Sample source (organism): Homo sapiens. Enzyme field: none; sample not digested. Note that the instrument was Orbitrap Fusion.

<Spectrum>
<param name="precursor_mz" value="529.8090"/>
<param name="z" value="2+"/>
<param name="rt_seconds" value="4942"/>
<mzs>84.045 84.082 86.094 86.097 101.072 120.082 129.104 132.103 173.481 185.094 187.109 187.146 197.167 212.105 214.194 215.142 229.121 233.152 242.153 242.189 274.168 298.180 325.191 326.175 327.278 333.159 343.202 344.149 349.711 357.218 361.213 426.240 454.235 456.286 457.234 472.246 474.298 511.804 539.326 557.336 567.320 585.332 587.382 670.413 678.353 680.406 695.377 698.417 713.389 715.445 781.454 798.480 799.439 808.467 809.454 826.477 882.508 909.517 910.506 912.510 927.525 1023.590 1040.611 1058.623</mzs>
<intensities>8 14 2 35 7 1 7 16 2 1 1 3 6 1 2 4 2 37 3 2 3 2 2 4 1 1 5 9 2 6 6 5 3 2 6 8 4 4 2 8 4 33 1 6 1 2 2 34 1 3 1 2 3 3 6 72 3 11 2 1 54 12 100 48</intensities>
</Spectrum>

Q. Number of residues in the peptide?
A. 9 residues in total.

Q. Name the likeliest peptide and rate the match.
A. KIDDILQTL, almost certain

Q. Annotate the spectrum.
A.
b7 826.48
b8 927.53
precursor 1058.62
y2 233.15
imm(L/I) 86.10
b6 698.42
b5 585.33
y1 132.10
imm(K-NH3) 84.08
b8-H2O 909.52
internal IDD 344.15
b4 472.25
a5 557.34
imm(Q-NH3) 84.05
imm(Q) 101.07
b7-NH3 809.45
y3 361.21
b3 357.22
internal IDDI 457.23
y3-H2O 343.20
y4 474.30
y2-H2O 215.14
b5-H2O 567.32
internal LQ 242.15
b4-H2O 454.24
b7-H2O 808.47
b8-NH3 910.51
a2 214.19
b6-H2O 680.41
a7 798.48
b6²⁺ 349.71
b2 242.19
internal ID 229.12
y4-H2O 456.29
y5 587.38
y8-H2O 912.51